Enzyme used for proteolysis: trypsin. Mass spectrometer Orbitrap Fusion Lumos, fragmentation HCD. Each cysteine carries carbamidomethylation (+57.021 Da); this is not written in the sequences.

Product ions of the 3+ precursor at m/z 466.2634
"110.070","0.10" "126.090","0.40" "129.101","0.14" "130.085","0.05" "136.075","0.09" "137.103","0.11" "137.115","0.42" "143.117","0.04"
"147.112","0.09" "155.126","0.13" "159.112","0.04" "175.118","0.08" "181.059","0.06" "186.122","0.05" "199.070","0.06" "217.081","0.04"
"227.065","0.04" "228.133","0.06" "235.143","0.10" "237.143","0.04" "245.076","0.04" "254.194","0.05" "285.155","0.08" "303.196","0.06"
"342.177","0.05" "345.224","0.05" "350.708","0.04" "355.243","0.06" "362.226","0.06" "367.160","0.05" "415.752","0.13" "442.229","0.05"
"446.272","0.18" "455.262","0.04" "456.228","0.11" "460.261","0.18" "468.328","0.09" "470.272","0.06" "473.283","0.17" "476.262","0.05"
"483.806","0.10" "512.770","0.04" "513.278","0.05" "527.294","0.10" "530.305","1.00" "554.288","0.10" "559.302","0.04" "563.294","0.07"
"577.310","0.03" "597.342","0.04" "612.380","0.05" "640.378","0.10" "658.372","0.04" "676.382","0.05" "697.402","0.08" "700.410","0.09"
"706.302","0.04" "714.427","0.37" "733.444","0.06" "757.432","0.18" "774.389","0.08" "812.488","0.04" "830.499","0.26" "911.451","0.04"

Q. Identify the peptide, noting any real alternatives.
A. EDSVK(+8.01)PGAHLTVK(+8.01) - 99%

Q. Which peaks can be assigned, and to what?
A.
155.126: y1
254.194: y2
355.243: y3
468.328: y4
303.196: y5^2+
733.444: y7
830.499: y8
415.752: y8^2+
483.806: y9^2+
245.076: b2
137.115: y1-H2O
812.488: y8-H2O
227.065: b2-H2O
774.389: b8-H2O
911.451: b9-H2O
456.228: b9-H2O^2+
512.770: b10-H2O^2+
563.294: b11-H2O^2+
217.081: a2
460.261: precursor-H2O^3+
362.226: int K(+8.01)PGA
476.262: int PGAHL
577.310: int PGAHLT
110.070: imm. H

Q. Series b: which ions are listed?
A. b2.

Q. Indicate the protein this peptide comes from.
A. Heterogeneous nuclear ribonucleoprotein A3 (HNRNPA3, P51991), residues 114 to 126.